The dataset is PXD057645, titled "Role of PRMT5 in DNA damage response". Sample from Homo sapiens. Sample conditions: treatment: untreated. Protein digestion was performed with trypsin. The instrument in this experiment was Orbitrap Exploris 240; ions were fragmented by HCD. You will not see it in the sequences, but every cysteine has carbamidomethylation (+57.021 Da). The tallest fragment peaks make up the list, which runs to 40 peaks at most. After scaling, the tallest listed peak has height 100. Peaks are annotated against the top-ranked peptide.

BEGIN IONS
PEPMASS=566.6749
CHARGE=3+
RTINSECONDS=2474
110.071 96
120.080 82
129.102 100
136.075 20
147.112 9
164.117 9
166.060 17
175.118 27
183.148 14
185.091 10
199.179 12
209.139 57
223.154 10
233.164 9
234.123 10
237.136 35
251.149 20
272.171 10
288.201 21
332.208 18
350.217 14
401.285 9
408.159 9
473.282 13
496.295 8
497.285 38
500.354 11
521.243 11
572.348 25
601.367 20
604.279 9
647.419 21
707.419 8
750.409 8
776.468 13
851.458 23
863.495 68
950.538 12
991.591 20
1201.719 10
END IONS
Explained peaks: y1 175.118, y2 288.201, y3 401.285, y4 500.354, y5 647.419, y6 776.468, y7 863.495, y8 991.591, y8(2+) 496.295, y10 1201.719, y10(2+) 601.367, b2 237.136, b3 350.217, b4 497.285, b6 707.419, b3-18 332.208, a2 209.139, imm H 110.071, imm F 120.080
Peptide call: HVLFPLKSEFVILR (confidence 0.99)
Chemical formula: C83H132N20O18; Calculated mass: 1697.0028 Da; Mass error: +0.0 ppm; Share of listed intensity explained: 62%; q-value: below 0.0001; Protein: Tyrosine--tRNA ligase, cytoplasmic (YARS1, P54577); Protein positions: 266-279; Organism: Homo sapiens; Observed mass: 1697.003 Da